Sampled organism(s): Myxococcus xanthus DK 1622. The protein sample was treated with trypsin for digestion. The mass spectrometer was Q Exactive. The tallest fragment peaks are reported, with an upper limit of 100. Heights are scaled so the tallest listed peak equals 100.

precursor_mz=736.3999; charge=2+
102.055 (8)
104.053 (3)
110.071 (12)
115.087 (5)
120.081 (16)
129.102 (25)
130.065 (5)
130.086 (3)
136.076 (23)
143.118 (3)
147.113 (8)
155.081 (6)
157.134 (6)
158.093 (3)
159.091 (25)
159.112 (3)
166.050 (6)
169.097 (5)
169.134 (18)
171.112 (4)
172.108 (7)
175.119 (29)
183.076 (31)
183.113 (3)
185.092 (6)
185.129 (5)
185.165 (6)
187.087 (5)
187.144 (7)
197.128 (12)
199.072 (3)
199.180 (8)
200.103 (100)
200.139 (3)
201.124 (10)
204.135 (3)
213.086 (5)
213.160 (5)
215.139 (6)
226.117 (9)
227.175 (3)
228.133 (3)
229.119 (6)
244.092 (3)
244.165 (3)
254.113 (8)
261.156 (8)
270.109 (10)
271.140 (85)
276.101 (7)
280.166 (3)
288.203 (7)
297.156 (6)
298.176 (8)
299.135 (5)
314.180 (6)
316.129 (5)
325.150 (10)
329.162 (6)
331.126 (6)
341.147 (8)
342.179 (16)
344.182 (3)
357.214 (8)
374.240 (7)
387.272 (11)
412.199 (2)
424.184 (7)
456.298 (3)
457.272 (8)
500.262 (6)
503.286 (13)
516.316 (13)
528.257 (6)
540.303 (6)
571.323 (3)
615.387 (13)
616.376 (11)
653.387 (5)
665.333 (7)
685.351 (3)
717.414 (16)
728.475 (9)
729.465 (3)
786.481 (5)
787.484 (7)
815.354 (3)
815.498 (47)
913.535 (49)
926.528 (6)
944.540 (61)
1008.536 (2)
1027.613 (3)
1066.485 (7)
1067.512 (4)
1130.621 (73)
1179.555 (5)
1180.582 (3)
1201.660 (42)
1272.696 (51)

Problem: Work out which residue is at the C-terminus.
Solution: Arginine [R].

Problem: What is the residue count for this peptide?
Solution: 13 residues long.

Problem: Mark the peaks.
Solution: 175.12 = y1 +R; 288.20 = y2 +L; 387.27 = y3 +V; 516.32 = y4 +E; 615.39 = y5 +V; 815.50 = y7 +SL; 944.54 = y8 +E; 1130.62 = y9 +W; 1201.66 = y10 +A; 1272.70 = y11 +A; 200.10 = b2 +AQ; 271.14 = b3 +A; 342.18 = b4 +A; 528.26 = b5 +W; 158.09 = y1-NH3; 926.53 = y8-H2O; 183.08 = b2-NH3; 254.11 = b3-NH3; 325.15 = b4-NH3; 1067.51 = b10-H2O; 172.11 = a2; 314.18 = a4; 500.26 = a5; 183.11 = internal SL-H2O; 185.17 = internal LV-CO; 201.12 = internal SL; 213.16 = internal LV; 229.12 = internal VE; 316.13 = internal WE; 329.16 = internal AAW; 102.06 = Imm-E; 159.09 = Imm-W

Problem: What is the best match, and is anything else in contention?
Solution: AQAAWESLVEVLR, probability 0.99

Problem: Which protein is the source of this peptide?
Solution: Tetratricopeptide repeat protein (MXAN_3438, Q1D6T8), residues 697 to 709.

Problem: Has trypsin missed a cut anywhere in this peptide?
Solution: Count: 0.